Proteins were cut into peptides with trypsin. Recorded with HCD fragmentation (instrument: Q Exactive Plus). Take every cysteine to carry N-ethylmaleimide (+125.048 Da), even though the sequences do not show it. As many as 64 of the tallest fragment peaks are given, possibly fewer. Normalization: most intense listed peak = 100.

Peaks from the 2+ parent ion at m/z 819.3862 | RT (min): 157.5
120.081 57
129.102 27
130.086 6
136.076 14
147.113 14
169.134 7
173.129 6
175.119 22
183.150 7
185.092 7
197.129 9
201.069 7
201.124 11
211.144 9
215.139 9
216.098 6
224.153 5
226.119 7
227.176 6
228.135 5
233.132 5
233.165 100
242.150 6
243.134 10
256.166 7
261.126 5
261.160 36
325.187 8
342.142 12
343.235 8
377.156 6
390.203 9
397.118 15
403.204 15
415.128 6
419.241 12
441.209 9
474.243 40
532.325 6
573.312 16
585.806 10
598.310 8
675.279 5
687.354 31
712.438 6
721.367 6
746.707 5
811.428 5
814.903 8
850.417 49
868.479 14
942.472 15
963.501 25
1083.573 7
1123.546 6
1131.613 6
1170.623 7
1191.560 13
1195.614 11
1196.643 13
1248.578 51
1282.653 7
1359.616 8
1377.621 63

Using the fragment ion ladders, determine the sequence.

The precursor's neutral mass is 1636.758 Da, given m/z 819.3862 and charge 2+.

Take water plus a proton (19.018) as the start and read the y series from the C-terminus:
y1 175.119: +156.101 = R
y3 403.204: +228.085 = a gap, perhaps M + P, or N + N
y4 474.243: +71.039 = A
y5 573.312: +99.069 = V
y6 687.354: +114.042 = N
y7 850.417: +163.063 = Y
y8 963.501: +113.084 = L/I
y9 1191.560: +228.059 = C(+125.05)
y10 1248.578: +57.018 = G
y11 1377.621: +129.043 = E
From: last y ion; to: whole peptide (MH+); difference: 260.14 = a gap, perhaps F + L/I

b fragments, read from the N-terminus, starting with one proton (1.007):
b2 261.160: +260.153 = a gap, perhaps F + L/I
b3 390.203: +129.043 = E
b5 675.279: +285.076 = a gap, perhaps C(+125.05) + G

The steps fix [260.153 Da]EGCLYNVA[228.085 Da]R, where a mass stands for residues that they leave open. Leu and Ile weigh the same, so both are written L.

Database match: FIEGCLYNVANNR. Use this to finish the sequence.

- FI: calculated 260.152, observed 260.153
- NN: calculated 228.086, observed 228.085
Whole peptide: calculated 1636.767 Da, measured 1636.758.

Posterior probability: 0.90
What each peak is: a2 = 233.165 | y11 = 1377.621 | imm F = 120.081 | y10 = 1248.578 | y7 = 850.417 | y4 = 474.243 | b2 = 261.160 | y6 = 687.354 | y8 = 963.501 | y1 = 175.119 | y5 = 573.312 | y3 = 403.204 | internal EGC-H2O = 397.118 | imm Y = 136.076 | y9 = 1191.560 | internal IE = 243.134 | internal IE-CO = 215.139 | b3 = 390.203 | y11-H2O = 1359.616 | internal EGC = 415.128 | b5 = 675.279